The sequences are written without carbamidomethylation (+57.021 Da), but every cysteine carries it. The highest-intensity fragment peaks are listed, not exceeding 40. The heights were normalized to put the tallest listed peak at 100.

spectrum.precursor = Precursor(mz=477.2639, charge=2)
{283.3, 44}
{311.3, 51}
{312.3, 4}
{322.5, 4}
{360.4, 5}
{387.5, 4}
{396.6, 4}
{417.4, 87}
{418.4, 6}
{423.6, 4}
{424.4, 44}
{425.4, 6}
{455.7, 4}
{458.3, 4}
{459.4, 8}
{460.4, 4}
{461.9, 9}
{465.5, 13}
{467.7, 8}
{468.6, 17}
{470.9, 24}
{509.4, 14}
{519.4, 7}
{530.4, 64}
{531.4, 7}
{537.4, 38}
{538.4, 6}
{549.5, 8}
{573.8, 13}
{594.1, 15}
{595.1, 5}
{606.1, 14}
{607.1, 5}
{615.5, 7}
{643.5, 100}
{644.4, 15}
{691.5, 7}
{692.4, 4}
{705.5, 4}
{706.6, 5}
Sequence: YFLIGQGR (95%)
Precursor error: +0.2 ppm
Cleavages seen: 4 of 7
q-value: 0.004
Observed mass: 952.513 Da
Residues the ladder does not order: Y1-F2, Q6-R8
Fragment assignments: [(283.3, "a2"), (311.3, "b2"), (360.4, "y3"), (417.4, "y4"), (418.4, "y4 M+1"), (424.4, "b3"), (425.4, "b3 M+1"), (468.6, "parent-18^2"), (509.4, "a4"), (519.4, "b4-18"), (530.4, "y5"), (531.4, "y5 M+1"), (537.4, "b4"), (538.4, "b4 M+1"), (643.5, "y6"), (644.4, "y6 M+1"), (705.5, "b6-17")]

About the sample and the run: The specimen is from Magallana gigas. Experimental condition: material: gill mitochondria; extract: phosphoprotein-enriched mitochondrial proteins. Digest: trypsin. Fragmentation mode: CID. Expect fragment mass errors of up to 0.5 m/z.